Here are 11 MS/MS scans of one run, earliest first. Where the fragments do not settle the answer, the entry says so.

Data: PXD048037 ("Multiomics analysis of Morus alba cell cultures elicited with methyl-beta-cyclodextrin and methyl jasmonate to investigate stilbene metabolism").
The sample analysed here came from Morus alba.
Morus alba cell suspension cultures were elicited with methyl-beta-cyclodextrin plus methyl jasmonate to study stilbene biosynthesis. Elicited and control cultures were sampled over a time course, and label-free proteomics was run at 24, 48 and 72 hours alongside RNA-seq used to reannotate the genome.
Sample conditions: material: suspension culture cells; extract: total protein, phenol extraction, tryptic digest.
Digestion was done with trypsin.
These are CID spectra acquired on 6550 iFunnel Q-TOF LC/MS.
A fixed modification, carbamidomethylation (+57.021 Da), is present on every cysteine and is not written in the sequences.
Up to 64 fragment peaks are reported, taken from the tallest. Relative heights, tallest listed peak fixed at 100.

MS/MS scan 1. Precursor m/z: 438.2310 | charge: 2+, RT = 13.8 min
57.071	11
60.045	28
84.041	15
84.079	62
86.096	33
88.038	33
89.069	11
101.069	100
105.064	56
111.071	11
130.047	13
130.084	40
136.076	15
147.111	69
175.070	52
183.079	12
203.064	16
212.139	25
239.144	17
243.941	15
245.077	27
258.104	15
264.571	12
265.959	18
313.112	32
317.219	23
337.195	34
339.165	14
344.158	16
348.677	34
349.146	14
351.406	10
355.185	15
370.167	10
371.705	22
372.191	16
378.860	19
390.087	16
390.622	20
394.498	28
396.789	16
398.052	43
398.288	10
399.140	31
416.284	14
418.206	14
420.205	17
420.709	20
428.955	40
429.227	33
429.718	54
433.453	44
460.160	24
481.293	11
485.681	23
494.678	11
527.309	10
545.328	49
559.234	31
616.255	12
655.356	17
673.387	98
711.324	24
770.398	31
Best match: DSQEVGLK (confidence 0.90)
Precursor mass error: +8.9 ppm
Neutral mass: 874.447 Da
Order not fixed by the main ion series: D1-S2
Fragment ions:
mz,ion
147.111,y1
317.219,y3
416.284,y4
545.328,y5
673.387,y6
337.195,y6(2+)
203.064,b2
460.160,b4
559.234,b5
616.255,b6
130.084,y1-17
527.309,y5-18
371.705,y7-18(2+)
372.191,y7-17(2+)
313.112,b3-18
711.324,b7-18
88.038,a1
175.070,a2
429.227,precursor-18(2+)
429.718,precursor-17(2+)
60.045,immonium S
84.079,immonium K-17
86.096,immonium L/I
101.069,immonium Q

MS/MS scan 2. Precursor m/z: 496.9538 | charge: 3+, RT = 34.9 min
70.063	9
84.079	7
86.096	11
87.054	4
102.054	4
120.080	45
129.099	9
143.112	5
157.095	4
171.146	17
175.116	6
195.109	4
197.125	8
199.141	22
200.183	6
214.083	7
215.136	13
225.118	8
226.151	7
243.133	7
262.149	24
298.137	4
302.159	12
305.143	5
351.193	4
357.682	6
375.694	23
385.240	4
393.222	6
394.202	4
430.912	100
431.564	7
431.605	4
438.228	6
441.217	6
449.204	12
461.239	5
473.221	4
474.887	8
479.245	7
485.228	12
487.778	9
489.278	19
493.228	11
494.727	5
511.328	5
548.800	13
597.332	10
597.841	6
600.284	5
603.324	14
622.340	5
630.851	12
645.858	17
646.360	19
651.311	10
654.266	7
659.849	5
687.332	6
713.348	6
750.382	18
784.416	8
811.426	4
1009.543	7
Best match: VVPPSPKPPTNSLR (confidence 0.90)
Precursor mass error: -4.3 ppm
Neutral mass: 1487.840 Da
Order not fixed by the main ion series: S5-K7, P8-T10, N11-L13
Fragment ions:
mz,ion
175.116,y1
489.278,y4
784.416,y7
548.800,y10(2+)
597.332,y11(2+)
645.858,y12(2+)
199.141,b2
393.222,b8-17(2+)
171.146,a2
70.063,immonium P
84.079,immonium K-17
86.096,immonium L/I
87.054,immonium N
646.360,y12(2+) isotope

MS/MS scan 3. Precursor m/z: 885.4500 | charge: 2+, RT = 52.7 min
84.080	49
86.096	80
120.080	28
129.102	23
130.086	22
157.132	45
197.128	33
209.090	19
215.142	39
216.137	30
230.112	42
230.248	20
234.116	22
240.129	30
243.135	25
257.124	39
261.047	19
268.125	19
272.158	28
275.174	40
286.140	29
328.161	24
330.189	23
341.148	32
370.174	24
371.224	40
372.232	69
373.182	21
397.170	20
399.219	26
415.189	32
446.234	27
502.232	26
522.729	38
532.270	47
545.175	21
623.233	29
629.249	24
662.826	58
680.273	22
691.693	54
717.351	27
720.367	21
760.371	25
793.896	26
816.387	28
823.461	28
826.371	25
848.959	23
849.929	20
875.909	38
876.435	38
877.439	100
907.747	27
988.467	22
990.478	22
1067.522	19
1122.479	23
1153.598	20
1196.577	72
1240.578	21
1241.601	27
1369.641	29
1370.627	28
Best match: AIFNKEEDIGTYTIR (confidence 0.90)
Precursor mass error: -8.0 ppm
Neutral mass: 1768.885 Da
Order not fixed by the main ion series: I2-N4, E7-D8, I9-R15
Fragment ions:
mz,ion
823.461,y7
1067.522,y9
1196.577,y10
662.826,y11(2+)
849.929,y14(2+)
446.234,b4
157.132,a2
876.435,precursor-18(2+)
84.080,immonium K-17
86.096,immonium L/I
120.080,immonium F

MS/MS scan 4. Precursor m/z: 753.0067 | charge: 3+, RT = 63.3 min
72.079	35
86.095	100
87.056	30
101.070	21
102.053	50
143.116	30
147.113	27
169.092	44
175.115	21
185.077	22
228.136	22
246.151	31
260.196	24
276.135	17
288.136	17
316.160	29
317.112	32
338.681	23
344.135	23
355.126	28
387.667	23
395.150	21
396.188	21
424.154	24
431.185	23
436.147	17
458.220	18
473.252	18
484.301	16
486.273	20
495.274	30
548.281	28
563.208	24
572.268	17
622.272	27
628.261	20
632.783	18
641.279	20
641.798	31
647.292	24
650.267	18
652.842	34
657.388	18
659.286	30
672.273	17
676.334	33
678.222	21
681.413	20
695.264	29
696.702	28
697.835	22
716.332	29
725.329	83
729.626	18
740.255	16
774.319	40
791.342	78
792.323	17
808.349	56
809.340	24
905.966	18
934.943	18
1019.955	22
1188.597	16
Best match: SDNYTNIPAFDDLDQTSNAR (confidence 0.90)
Precursor mass error: +2.3 ppm
Neutral mass: 2255.998 Da
Order not fixed by the main ion series: S1-N3, Y4-N6, P8-A9, F10-L13, T16-R20
Fragment ions:
mz,ion
548.281,y5
676.334,y6
396.188,y7(2+)
641.279,y11(2+)
725.329,y13(2+)
317.112,b3
695.264,b6
808.349,b7
387.667,y7-17(2+)
632.783,y11-17(2+)
716.332,y13-18(2+)
563.208,b5-18
86.095,immonium L/I
87.056,immonium N
101.070,immonium Q

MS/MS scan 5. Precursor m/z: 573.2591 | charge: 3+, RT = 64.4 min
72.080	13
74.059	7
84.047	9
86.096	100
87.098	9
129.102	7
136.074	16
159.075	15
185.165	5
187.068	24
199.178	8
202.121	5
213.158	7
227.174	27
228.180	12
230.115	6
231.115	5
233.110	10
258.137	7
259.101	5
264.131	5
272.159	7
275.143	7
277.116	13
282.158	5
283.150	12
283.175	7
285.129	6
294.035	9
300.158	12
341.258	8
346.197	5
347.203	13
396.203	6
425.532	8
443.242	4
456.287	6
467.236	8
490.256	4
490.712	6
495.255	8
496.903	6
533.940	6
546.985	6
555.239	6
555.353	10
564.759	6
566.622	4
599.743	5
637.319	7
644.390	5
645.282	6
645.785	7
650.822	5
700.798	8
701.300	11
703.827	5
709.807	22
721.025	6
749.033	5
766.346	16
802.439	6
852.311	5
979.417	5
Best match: DAIEFYGDFDGGFHK (confidence 0.90)
Precursor mass error: +7.8 ppm
Neutral mass: 1716.755 Da
Order not fixed by the main ion series: D1-A2, F5-Y6, G7-H14
Fragment ions:
mz,ion
74.059,y1(2+)
979.417,y9
645.282,y11(2+)
709.807,y12(2+)
766.346,y13(2+)
187.068,b2
300.158,b3
129.102,y1-18
700.798,y12-18(2+)
701.300,y12-17(2+)
159.075,a2
272.159,a3
86.096,immonium L/I
136.074,immonium Y
87.098,immonium L/I isotope
645.785,y11(2+) isotope

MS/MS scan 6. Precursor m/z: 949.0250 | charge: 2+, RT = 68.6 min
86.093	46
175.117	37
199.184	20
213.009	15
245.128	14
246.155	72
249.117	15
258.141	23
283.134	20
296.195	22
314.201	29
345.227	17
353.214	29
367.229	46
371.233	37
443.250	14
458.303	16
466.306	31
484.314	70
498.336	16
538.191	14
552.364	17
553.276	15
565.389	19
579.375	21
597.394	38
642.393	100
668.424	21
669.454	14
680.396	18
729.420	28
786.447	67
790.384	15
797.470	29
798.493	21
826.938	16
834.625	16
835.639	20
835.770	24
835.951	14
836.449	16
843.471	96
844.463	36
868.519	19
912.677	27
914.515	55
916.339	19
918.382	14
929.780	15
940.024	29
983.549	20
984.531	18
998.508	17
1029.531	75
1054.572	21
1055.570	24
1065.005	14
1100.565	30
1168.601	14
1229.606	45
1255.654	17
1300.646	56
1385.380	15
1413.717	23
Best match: LISAVIAEADAGGSPSLVAR (confidence 0.99)
Precursor mass error: +2.0 ppm
Neutral mass: 1896.035 Da
Order not fixed by the main ion series: S3-V5, P15-S16
Fragment ions:
mz,ion
175.117,y1
246.155,y2
345.227,y3
458.303,y4
642.393,y6
729.420,y7
786.447,y8
843.471,y9
914.515,y10
1029.531,y11
1100.565,y12
1229.606,y13
1300.646,y14
1413.717,y15
835.951,y18(2+)
484.314,b5
597.394,b6
668.424,b7
797.470,b8
868.519,b9
983.549,b10
1054.572,b11
1168.601,b13
1255.654,b14
826.938,y18-18(2+)
296.195,b3-18
367.229,b4-18
466.306,b5-18
579.375,b6-18
199.184,a2
940.024,precursor-18(2+)
86.093,immonium L/I
836.449,y18(2+) isotope
1055.570,b11 isotope

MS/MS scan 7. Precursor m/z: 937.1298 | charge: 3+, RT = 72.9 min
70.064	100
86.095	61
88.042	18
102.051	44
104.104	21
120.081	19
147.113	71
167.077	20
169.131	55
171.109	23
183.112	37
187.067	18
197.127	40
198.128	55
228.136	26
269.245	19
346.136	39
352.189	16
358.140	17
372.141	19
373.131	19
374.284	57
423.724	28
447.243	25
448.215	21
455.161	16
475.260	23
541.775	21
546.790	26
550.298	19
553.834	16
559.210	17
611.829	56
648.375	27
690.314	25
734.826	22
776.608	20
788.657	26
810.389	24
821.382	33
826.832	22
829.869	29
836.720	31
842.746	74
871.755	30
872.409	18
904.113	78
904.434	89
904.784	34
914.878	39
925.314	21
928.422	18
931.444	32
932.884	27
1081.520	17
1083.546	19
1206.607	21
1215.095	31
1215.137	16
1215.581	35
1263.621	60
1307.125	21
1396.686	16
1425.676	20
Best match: VPSPPAVNYTTLSSFSWEQDNDKVK (confidence 0.90)
Precursor mass error: +2.5 ppm
Neutral mass: 2808.368 Da
Order not fixed by the main ion series: P5-V7, N8-E18, Q19-D22, K23-V24
Fragment ions:
mz,ion
147.113,y1
374.284,y3
423.724,y7(2+)
1081.520,y18(2+)
1215.095,y21(2+)
1263.621,y22(2+)
842.746,y22(3+)
1307.125,y23(2+)
871.755,y23(3+)
904.113,y24(3+)
197.127,b2
648.375,b7
169.131,a2
931.444,precursor-17(3+)
358.140,internal QDN
70.064,immonium P
86.095,immonium L/I
120.081,immonium F

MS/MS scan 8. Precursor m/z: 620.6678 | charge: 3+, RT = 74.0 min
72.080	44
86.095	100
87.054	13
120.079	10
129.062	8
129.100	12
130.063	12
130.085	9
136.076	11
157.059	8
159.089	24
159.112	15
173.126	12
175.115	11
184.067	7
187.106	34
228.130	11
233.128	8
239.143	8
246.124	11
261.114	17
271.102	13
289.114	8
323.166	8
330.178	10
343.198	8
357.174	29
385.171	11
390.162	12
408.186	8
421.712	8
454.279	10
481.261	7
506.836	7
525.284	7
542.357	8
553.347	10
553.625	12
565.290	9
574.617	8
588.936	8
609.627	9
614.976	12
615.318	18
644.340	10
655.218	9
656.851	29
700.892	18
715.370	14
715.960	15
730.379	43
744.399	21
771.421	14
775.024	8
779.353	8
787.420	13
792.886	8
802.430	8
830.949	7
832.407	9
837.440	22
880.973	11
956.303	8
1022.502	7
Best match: VSWSLTGDVLAVADGNKK (confidence 0.90)
Precursor mass error: +1.4 ppm
Neutral mass: 1858.982 Da
Order not fixed by the main ion series: V1-S2, T6-L10, A11-K18
Fragment ions:
mz,ion
802.430,y8
644.340,y13(2+)
700.892,y14(2+)
744.399,y15(2+)
837.440,y16(2+)
187.106,b2
129.100,y1-18
130.085,y1-17
159.112,a2
614.976,precursor-17(3+)
357.174,internal AVAD
72.080,immonium V
86.095,immonium L/I
87.054,immonium N
159.089,immonium W

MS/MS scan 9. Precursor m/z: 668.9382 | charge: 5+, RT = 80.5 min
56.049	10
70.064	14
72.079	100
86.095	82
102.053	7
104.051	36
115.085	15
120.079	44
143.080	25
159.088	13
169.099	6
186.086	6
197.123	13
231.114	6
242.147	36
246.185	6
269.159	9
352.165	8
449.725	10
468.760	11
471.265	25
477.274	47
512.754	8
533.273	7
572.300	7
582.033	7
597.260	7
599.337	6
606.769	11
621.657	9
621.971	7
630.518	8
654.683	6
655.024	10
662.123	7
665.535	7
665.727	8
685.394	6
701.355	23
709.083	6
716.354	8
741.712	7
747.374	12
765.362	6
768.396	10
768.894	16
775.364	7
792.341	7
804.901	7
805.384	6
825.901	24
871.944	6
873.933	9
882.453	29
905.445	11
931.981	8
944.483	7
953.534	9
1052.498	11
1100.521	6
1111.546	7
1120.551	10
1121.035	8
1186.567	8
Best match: DHVLNHLSIPAACFTHPEISMVGLTEPQAR (confidence 0.60)
Neutral mass: 3339.655 Da
Fragment ions:
mz,ion
471.265,y4
701.355,y6
352.165,b3
716.354,b6
1120.551,b20(2+)
747.374,b20(3+)
449.725,b8-18(2+)
1111.546,b20-18(2+)
665.535,precursor-17(5+)
169.099,internal PA
70.064,immonium P
72.079,immonium V
86.095,immonium L/I
104.051,immonium M
120.079,immonium F

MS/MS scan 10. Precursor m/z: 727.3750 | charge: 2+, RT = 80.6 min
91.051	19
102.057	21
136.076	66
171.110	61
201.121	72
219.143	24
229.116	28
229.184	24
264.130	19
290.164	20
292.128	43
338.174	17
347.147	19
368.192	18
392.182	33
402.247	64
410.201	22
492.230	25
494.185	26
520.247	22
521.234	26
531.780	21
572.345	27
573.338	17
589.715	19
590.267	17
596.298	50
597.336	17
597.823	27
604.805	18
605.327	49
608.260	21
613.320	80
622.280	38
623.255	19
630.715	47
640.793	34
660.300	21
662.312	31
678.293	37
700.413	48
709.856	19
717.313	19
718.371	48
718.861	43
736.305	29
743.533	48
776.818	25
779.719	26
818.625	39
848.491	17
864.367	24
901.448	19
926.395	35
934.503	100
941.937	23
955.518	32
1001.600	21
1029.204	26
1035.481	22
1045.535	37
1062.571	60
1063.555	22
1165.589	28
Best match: DLYQSFQGLLNR (confidence 0.99)
Precursor mass error: -0.5 ppm
Neutral mass: 1452.735 Da
Order not fixed by the main ion series: D1-L2, S5-F6, G8-L9, N11-R12
Fragment ions:
mz,ion
402.247,y3
572.345,y5
700.413,y6
934.503,y8
1062.571,y9
531.780,y9(2+)
613.320,y10(2+)
229.116,b2
392.182,b3
520.247,b4
1165.589,b10
1045.535,y9-17
604.805,y10-17(2+)
1035.481,b9-17
201.121,a2
718.371,precursor-18(2+)
718.861,precursor-17(2+)
136.076,immonium Y

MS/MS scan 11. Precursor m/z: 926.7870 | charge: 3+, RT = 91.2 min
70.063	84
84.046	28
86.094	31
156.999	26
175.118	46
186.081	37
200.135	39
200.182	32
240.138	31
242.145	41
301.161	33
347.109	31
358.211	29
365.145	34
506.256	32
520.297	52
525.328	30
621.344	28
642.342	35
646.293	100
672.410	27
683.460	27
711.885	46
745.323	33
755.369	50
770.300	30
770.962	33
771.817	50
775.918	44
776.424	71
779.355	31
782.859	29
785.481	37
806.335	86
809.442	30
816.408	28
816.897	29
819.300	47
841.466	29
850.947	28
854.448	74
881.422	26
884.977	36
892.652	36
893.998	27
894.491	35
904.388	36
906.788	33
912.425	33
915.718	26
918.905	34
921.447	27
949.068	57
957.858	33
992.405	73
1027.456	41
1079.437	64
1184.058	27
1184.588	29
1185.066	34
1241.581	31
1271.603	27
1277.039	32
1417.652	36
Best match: ANLILFLADKDPSTSLSWCPDCVR (confidence 0.90)
Precursor mass error: -4.5 ppm
Neutral mass: 2777.339 Da
Order not fixed by the main ion series: A1-I4, L5-F6, A8-D11, P12-L16, P20-V23
Fragment ions:
mz,ion
175.118,y1
646.293,y5
806.335,y6
992.405,y7
1079.437,y8
782.859,y13(2+)
1184.058,y20(2+)
672.410,b6
785.481,b7
893.998,b17(2+)
841.466,b16-18(2+)
884.977,b17-18(2+)
70.063,immonium P
86.094,immonium L/I